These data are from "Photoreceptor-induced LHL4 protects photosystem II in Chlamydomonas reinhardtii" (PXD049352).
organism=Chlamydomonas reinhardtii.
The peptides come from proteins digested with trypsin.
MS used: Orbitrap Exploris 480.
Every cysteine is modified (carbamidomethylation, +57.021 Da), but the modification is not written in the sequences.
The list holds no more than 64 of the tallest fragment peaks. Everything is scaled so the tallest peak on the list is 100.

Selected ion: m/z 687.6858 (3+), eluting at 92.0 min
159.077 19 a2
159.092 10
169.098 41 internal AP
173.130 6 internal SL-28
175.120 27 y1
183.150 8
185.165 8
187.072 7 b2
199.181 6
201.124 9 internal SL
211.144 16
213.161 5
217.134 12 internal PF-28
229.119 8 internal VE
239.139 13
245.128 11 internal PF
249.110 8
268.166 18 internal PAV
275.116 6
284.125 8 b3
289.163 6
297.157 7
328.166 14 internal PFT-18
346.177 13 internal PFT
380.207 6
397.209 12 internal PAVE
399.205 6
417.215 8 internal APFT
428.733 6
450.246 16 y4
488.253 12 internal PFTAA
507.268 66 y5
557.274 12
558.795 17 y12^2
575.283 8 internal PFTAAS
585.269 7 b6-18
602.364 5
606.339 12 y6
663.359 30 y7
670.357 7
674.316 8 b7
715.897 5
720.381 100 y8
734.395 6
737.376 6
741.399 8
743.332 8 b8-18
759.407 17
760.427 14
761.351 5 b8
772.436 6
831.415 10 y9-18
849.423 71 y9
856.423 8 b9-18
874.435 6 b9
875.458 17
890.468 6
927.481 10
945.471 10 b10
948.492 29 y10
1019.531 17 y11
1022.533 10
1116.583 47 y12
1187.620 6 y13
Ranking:
1. DAPFTAASLAPAVEGGVGGFAR: 0.99
Molecular formula: C92H141N25O29; Calculated monoisotopic mass: 2060.0327 Da; Taxon: Chlamydomonas reinhardtii; Order not fixed by the main ion series: D1-A2, F4-A7, G19-A21